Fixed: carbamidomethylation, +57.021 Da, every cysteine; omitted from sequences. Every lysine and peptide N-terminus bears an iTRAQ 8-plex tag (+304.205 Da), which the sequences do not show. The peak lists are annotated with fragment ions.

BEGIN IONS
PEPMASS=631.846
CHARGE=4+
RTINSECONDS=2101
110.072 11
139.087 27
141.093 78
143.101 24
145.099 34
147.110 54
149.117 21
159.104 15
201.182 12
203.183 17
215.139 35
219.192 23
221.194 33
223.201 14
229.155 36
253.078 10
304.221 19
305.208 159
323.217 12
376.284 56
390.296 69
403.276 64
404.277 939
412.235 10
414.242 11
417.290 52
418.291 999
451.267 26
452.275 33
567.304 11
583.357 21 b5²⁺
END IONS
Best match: ALEDKPQQVIVACSSDR
Estimated confidence: tentative

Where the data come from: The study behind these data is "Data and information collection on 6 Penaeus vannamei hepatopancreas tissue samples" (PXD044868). The sample material stems from Penaeus vannamei. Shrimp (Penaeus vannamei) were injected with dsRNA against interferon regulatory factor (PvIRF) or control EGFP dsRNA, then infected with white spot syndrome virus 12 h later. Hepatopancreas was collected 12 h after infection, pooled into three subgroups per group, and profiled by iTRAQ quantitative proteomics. Sample conditions: material: hepatopancreas; treatment: white spot syndrome virus infection; time: 12 h post infection. Protease for the digest: trypsin. Instrument used: Q Exactive HF.